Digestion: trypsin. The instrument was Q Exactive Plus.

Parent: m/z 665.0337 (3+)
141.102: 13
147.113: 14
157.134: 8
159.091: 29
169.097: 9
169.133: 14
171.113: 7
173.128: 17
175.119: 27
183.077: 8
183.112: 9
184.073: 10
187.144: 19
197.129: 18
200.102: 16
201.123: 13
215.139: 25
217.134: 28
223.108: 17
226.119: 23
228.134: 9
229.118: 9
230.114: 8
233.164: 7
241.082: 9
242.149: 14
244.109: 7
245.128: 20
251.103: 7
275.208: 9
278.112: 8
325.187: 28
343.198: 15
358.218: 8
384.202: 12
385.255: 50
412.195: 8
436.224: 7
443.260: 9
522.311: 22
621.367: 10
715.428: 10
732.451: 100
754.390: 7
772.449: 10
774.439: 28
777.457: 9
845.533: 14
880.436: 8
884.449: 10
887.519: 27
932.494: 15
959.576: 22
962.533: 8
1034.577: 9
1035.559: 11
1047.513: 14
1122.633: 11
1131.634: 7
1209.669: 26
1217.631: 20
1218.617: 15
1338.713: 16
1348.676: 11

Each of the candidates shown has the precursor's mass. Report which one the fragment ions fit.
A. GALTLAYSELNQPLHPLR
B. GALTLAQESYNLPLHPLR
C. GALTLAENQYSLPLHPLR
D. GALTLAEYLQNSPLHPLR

B. The number of matched b and y ions is 6 for A, 11 for B, 7 for C and 7 for D.

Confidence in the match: confident, 99%
Fragment ions: 175.119 = y1, 242.149 = b3, 325.187 = b4-H2O, 343.198 = b4, 358.218 = y6-NH3++, 385.255 = y3, 522.311 = y4, 715.428 = y6-NH3, 732.451 = y6, 845.533 = y7, 959.576 = y8, 1122.633 = y9, 1209.669 = y10, 1338.713 = y11